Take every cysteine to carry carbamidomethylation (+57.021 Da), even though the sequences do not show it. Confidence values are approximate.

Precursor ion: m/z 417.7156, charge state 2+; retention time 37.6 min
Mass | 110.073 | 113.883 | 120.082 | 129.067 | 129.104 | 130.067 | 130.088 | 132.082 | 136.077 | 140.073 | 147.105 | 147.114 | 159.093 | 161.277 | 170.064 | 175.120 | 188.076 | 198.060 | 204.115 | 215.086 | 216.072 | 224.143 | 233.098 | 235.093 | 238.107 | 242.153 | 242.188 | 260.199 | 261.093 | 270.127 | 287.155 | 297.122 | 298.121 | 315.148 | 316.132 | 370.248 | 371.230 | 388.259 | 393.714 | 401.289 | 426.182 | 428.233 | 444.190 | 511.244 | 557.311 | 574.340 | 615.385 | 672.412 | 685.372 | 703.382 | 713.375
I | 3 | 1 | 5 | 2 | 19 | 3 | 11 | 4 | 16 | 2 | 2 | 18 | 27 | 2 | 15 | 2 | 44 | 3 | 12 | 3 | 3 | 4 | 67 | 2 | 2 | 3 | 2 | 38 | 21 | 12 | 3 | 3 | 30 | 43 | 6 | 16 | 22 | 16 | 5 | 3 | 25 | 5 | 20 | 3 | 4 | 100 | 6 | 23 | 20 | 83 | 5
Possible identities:
1. MEWQLK | confident, 99%
Modifications: none
Calculated monoisotopic mass: 833.4106 Da
Mass error: +7.3 ppm
Backbone bonds with an ion: 5 of 5
Protein match: Ankyrin repeat domain-containing protein 11 (ANKRD11, Q6UB99)
Organism: Homo sapiens
Measured neutral mass: 833.417 Da
Assigned peaks:
147.114 → y1
260.199 → y2
388.259 → y3
574.340 → y4
703.382 → y5
261.093 → b2
129.104 → y1-H2O
130.088 → y1-NH3
242.188 → y2-H2O
370.248 → y3-H2O
371.230 → y3-NH3
557.311 → y4-NH3
685.372 → y5-H2O
233.098 → a2
242.153 → int QL
287.155 → int WQ-CO
298.121 → int EW-H2O
315.148 → int WQ
316.132 → int EW
426.182 → int EWQ-H2O
428.233 → int WQL
444.190 → int EWQ
159.093 → imm. W

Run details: The sample was sourced from Homo sapiens. Cleaved with trypsin. Fragmentation mode: HCD.